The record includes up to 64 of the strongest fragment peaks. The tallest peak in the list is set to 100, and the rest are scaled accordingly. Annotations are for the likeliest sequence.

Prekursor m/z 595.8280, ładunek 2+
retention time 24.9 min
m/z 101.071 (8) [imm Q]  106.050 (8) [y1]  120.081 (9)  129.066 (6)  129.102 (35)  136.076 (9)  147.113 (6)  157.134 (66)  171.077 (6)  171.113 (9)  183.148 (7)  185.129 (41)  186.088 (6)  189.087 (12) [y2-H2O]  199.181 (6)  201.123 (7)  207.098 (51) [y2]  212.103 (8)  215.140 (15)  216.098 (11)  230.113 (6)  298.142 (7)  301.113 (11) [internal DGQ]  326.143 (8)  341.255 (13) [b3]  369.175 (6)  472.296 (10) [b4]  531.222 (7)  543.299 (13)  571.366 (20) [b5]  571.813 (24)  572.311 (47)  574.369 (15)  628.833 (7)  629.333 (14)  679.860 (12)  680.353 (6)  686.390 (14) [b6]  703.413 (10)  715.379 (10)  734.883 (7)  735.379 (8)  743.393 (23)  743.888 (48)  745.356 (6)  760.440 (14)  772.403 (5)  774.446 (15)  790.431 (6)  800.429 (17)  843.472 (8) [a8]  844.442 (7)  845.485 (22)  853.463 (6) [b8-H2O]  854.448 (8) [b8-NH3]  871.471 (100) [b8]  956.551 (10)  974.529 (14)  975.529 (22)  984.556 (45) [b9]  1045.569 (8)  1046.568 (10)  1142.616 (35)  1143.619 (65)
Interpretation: KLVMVDGQITS, probability 0.99
Molecular formula: C51H91N13O17S | Error: +3.2 ppm | Intensity explained: 29% | Bond coverage: 7 of 10 | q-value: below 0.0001 | Organism: Cellulophaga lytica | Measured neutral mass: 1189.641 Da | Order not fixed by the main ion series: K1-V3, G7-Q8
Probable co-eluting peptide: ALIGATNPAEAAEGTIRK, charge 3, m/z 595.00; its peaks: y1 (147.113); b2 (185.129); y5 (574.369); y6 (703.413); y7 (774.446); y8 (845.485); y9 (974.529); y10 (1045.569); y11 (1142.616)

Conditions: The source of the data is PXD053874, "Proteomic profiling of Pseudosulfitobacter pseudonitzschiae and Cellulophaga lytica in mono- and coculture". Organisms in this study: Cellulophaga lytica and Pseudosulfitobacter pseudonitzschiae. Digestion enzyme: trypsin. Data were collected with HCD fragmentation on Orbitrap Exploris 480.